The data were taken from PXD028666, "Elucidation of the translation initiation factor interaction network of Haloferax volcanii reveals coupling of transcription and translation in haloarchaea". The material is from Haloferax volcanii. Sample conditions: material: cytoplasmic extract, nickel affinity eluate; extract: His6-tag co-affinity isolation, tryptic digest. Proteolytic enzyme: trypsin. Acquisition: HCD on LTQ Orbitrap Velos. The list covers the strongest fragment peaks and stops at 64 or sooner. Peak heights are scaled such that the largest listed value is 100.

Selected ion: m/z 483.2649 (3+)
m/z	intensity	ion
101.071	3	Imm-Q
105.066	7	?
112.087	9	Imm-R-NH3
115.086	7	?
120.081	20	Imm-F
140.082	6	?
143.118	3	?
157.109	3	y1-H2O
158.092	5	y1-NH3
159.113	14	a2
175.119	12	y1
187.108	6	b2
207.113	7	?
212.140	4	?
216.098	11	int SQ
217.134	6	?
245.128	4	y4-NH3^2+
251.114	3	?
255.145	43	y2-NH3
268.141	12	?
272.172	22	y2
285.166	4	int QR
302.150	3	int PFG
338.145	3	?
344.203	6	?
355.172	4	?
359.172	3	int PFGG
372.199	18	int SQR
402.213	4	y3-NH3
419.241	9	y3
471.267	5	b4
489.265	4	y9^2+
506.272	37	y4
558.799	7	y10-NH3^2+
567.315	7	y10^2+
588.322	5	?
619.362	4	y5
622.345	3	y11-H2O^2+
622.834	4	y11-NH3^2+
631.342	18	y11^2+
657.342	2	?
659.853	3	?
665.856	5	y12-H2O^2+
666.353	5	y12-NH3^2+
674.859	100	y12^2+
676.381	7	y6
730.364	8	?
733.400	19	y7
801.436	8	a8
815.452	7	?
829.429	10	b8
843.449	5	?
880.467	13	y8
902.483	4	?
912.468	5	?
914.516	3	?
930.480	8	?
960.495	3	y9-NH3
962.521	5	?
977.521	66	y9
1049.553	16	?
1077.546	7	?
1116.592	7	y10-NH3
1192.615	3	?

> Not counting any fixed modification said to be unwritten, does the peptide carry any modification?
None.

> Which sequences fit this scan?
{"VSQRPFGGLSFPR": 0.99}